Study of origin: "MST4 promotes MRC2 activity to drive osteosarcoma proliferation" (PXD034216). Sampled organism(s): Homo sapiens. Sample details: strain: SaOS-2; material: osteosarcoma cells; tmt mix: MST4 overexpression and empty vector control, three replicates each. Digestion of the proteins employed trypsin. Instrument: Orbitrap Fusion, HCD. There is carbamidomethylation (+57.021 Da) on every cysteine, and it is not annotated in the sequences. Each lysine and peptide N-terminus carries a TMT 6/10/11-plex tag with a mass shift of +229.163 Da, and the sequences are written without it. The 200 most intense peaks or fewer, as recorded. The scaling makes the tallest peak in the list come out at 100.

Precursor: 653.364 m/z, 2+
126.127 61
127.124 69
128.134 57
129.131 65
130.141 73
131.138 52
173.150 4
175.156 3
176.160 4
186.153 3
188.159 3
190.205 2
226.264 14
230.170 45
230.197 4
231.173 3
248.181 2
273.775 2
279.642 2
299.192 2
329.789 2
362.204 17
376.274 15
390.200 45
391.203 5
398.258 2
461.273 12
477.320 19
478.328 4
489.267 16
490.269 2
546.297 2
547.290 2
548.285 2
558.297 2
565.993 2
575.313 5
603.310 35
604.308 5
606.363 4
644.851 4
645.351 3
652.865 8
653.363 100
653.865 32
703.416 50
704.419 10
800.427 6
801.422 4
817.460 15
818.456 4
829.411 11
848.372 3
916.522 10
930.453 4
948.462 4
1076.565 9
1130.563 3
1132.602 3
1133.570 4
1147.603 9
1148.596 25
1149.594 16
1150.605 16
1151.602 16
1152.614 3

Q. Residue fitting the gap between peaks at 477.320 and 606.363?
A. Delta = 129.043; match: glutamate (E) (residue mass 129.043).

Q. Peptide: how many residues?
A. It contains 7 residues.

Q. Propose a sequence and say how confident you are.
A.
1. CVNPETK [0.99]

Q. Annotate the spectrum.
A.
126.127	tag reporter
127.124	tag reporter
128.134	tag reporter
129.131	tag reporter
130.141	tag reporter
131.138	tag reporter
230.170	cleaved tag
231.173	cleaved tag M+1
362.204	a1
376.274	y1
390.200	b1
391.203	b1 M+1
461.273	a2
477.320	y2
478.328	y2 M+1
489.267	b2
490.269	b2 M+1
575.313	a3
603.310	b3
604.308	b3 M+1
606.363	y3
644.851	precursor-NH3++
645.351	precursor-NH3++ M+1
653.363	precursor++
653.865	precursor++ M+1
703.416	y4
704.419	y4 M+1
800.427	y5-NH3
817.460	y5
818.456	y5 M+1
829.411	b5
916.522	y6
930.453	b6

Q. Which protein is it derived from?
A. Ribosome maturation protein SBDS (SBDS, Q9Y3A5), residues 119 to 125.

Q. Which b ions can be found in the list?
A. b1, b2, b3, b5 and b6.

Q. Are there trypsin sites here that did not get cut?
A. Missed sites: 0.